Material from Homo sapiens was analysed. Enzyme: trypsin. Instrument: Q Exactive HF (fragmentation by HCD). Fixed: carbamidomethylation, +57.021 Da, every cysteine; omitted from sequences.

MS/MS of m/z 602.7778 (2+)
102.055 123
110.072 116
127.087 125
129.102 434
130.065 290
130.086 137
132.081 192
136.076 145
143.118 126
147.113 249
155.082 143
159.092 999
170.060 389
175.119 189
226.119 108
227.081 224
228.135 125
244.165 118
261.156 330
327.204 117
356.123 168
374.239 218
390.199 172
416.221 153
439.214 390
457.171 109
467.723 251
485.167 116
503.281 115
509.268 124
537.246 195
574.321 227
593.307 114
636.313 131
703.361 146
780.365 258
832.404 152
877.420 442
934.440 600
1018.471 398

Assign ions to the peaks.
147.113	y1
261.156	y2
374.239	y3
503.281	y4
574.321	y5
703.361	y6
832.404	y7
1018.471	y9
129.102	y1-H2O
130.086	y1-NH3
102.055	imm. E
159.092	imm. W

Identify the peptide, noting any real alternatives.
WGEEEAELNK
ID confidence: almost certain, 99%
Likely interfering peptide: VGIGPGSVCTTR/2 at m/z 602.31, with y1 175.119, b4 327.204, y4 537.246, y5 636.313, y7 780.365, y8 877.420, y9 934.440